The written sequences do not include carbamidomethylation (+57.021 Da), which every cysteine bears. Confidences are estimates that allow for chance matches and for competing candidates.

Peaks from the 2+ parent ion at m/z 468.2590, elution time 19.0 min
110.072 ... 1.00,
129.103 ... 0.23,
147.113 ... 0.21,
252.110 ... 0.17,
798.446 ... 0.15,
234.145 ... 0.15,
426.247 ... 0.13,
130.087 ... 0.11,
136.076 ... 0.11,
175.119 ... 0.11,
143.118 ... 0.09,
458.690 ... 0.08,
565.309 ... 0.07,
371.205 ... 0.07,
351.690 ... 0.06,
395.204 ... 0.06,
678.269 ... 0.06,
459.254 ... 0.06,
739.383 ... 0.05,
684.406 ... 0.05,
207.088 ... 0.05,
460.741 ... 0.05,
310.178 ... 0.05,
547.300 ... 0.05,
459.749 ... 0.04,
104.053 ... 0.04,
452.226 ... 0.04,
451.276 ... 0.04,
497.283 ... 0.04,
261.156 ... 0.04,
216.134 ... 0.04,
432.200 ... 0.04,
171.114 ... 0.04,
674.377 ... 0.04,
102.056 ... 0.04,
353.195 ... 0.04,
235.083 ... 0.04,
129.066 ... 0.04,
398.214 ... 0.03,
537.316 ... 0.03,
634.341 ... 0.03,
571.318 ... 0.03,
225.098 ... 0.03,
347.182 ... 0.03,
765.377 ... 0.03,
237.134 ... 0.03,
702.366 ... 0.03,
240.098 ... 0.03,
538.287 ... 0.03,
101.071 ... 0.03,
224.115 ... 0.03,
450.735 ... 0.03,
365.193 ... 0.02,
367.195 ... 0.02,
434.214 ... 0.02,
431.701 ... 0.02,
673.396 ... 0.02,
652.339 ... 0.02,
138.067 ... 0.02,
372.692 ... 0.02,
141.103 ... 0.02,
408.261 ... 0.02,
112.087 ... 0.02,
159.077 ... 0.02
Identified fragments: 147.113 (y1), 234.145 (y2), 371.205 (y3), 571.318 (y5), 684.406 (y6), 798.446 (y7), 252.110 (b2), 365.193 (b3), 452.226 (b4), 565.309 (b5), 702.366 (b6), 351.690 (b6++), 395.204 (b7++), 129.103 (y1-H2O), 130.087 (y1-NH3), 216.134 (y2-H2O), 353.195 (y3-H2O), 235.083 (b2-NH3), 347.182 (b3-H2O), 434.214 (b4-H2O), 547.300 (b5-H2O), 224.115 (a2), 537.316 (a5), 674.377 (a6), 459.254 (precursor-H2O++), 459.749 (precursor-NH3++), 207.088 (internal-HS-H2O), 225.098 (internal-HS), 110.072 (imm. H)
Likeliest peptide: HNLSLHSK
P(correct): 0.99
Could also be: none
Modified residues: none
Elemental formula: C40H66N14O12
Calculated mass: 934.4985 Da
Error: +5.3 ppm

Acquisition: The origin of the sample is Homo sapiens. Experimental condition: material: cell line; strain: IGROV1CP. Protein digestion was performed with trypsin. Which fragmentation method? HCD.